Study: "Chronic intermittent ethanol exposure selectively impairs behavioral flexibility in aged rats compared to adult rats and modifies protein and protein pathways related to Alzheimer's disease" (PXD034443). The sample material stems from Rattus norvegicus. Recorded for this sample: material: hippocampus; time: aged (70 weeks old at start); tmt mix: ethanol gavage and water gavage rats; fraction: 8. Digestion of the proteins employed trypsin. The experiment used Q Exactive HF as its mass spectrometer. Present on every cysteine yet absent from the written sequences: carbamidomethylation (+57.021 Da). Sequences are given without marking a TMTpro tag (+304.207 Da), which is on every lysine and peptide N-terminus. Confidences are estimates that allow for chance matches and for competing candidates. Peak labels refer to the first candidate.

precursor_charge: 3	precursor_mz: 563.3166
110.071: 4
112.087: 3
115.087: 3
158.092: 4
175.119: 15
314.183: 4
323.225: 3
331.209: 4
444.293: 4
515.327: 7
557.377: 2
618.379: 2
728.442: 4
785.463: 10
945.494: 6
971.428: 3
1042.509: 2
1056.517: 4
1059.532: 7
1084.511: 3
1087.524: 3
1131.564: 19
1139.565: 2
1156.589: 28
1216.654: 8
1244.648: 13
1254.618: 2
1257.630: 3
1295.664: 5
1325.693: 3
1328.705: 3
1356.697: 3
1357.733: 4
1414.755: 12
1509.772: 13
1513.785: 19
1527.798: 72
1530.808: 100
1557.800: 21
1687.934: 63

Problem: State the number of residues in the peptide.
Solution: Length: 13 residues.

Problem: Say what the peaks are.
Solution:
y1+ +R	175.119
y3+ +GV	331.209
y4+ +L	444.293
y5+ +L	557.377
y7+ +GN	728.442
y8+ +G	785.463
y9+ +C	945.494
y10+ +N	1059.532
y11+ +P	1156.589
b8+	1131.564
b9+ +L	1244.648
b10+ +L	1357.733
b11+ +G	1414.755
y1-NH3+	158.092
y3-NH3+	314.183
y10-NH3+	1042.509
y11-NH3+	1139.565
y12-NH3+	1295.664
b2-NH3+	515.327
a9+	1216.654
prec+	1687.934
imm R-NH3	112.087

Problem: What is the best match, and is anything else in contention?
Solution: ARPNCGGNLLGVR
Assignment confidence: 99%